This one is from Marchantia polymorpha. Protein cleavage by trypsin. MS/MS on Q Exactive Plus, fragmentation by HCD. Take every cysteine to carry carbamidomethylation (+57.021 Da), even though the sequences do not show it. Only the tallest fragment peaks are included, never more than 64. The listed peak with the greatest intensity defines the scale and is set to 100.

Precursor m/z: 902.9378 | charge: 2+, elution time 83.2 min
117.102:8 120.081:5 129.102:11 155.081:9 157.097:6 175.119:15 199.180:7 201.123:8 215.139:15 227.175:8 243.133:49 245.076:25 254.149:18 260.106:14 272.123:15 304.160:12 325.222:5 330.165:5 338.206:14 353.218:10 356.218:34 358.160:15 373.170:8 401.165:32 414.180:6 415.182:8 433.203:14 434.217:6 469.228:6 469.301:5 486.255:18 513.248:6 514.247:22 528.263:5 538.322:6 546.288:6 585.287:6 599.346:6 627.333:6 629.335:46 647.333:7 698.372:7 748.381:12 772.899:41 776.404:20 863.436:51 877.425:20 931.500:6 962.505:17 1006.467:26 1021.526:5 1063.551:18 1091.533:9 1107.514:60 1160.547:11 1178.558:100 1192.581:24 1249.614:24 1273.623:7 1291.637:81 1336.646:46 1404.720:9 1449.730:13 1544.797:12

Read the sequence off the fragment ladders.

Precursor neutral mass is 1803.861 Da (m/z 902.9378, charge state 2+).

y series, read from the C-terminus, beginning at water plus a proton (19.018):
y1 175.119: +156.101 = R
y2 304.160: +129.041 = E
y3 433.203: +129.043 = E
y4 546.288: +113.085 = L/I
y5 647.333: +101.045 = T
y6 748.381: +101.048 = T
y7 877.425: +129.044 = E
y8 1006.467: +129.042 = E
y9 1107.514: +101.047 = T
y10 1178.558: +71.044 = A
y11 1291.637: +113.079 = L/I
y12 1404.720: +113.083 = L/I
Intact peptide (MH+) less the final y ion: 400.15 = an unassigned stretch

With a proton (1.007) as the starting point, the b ladder from the N-terminus reads:
b(n) 157.097: +156.090 = a gap consistent with R, or G + V
b(n) 272.123: +115.026 = D
b(n) 401.165: +129.042 = E
b(n) 514.247: +113.082 = L/I
b(n) 627.333: +113.086 = L/I
b(n) 698.372: +71.039 = A

The steps fix <156.090>DELLATEETTLEER, where a mass stands for residues that they leave open. Read L as L or I.

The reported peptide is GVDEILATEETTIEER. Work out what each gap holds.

156.090: GV, 156.090 by calculation
Its calculated mass is 1803.874 Da, and the precursor gives 1803.861.

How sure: good, 90%
Labelled peaks:
| m/z | ion |
|---|---|
| 1178.558 | y10 |
| 1291.637 | y11 |
| 1107.514 | y9 |
| 243.133 | internal-EI |
| 356.218 | internal-EIL |
| 401.165 | b4 |
| 1006.467 | y8 |
| 245.076 | internal-DE |
| 514.247 | b5 |
| 877.425 | y7 |
| 486.255 | a5 |
| 215.139 | internal-TI |
| 272.123 | b3 |
| 358.160 | internal-DEI |
| 175.119 | y1 |
| 433.203 | y3 |
| 338.206 | internal-EIL-H2O |
| 748.381 | y6 |
| 304.160 | y2 |
| 1160.547 | y10-H2O |
| 129.102 | a2 |
| 1404.720 | y12 |
| 227.175 | internal-IL |
| 373.170 | a4 |
| 1273.623 | y11-H2O |
| 698.372 | b7 |
| 647.333 | y5 |
| 199.180 | internal-IL-CO |
| 627.333 | b6 |
| 546.288 | y4 |
| 157.097 | b2 |
Probable co-eluting peptide: VCPGVVTCADIVVMAGR, 2+, precursor 902.45. Ions: b2 260.106, b4 414.180, y4 434.217, b5 513.248, y9 931.500, y10 1091.533, y11 1192.581, y15 1544.797